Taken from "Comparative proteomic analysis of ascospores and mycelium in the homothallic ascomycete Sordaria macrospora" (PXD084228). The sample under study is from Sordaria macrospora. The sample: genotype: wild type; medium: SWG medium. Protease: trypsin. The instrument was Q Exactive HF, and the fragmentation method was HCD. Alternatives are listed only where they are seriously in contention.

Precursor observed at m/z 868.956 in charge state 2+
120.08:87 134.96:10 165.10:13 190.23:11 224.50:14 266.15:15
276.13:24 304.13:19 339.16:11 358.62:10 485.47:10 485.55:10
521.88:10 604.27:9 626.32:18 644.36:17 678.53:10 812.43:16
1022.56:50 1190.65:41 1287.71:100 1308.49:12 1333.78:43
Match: SSFQPPAPISVPQPER (very likely)
Theoretical neutral mass: 1735.8893 Da | Share of listed intensity explained: 69% | Source protein: Actin cytoskeleton-regulatory complex protein SLA1 (SMACR_00471, A0A8S9A407) | Organism: Sordaria macrospora | Order not shown by the fragments: S1-Q4, P6-A7, P8-I9, S10-V11, P12-R16
Peaks accounted for:
imm(F)	120.08
int PPA	266.15
int FQ	276.13
b3-H2O	304.13
y5	626.32
y12²⁺	644.36
y7	812.43
y9	1022.56
y11	1190.65
y12	1287.71